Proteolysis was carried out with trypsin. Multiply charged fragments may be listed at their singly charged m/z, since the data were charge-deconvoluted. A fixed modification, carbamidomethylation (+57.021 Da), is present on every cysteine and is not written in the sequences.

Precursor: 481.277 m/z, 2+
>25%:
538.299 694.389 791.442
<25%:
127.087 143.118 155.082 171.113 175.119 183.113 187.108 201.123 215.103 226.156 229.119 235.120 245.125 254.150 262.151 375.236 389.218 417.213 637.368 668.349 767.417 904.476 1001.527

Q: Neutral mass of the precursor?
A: Neutral mass = 2 × (m/z − 1.00728) = 960.539 Da.

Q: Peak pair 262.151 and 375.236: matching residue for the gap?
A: Between the peaks lies a gap of 113.085, matching leucine or isoleucine (L/I), for which the residue mass is 113.084.

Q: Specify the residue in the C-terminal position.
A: Arginine [R].

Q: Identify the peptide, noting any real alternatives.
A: GIPGVYISR (confident)

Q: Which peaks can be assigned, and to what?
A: 175.12 is y1, 262.15 is y2, 375.24 is y3, 538.30 is y4, 637.37 is y5, 694.39 is y6, 791.44 is y7, 171.11 is b2, 245.13 is y2-NH3, 143.12 is a2, 127.09 is internal PG-CO, 155.08 is internal PG, 183.11 is internal IS-H2O, 201.12 is internal IS, 254.15 is internal PGV, 417.21 is internal PGVY

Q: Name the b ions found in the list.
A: b2.

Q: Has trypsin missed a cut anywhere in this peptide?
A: No.

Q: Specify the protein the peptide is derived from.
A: Sortilin-related receptor (LOC118267786, A0A9R0D2J0, Spodoptera frugiperda), residues 694 to 702; the same sequence is also encoded elsewhere (other genes: 2).

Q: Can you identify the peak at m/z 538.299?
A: The annotation at m/z 538.299 is y4, which stands for the last 4 residues (YISR), charge 1+.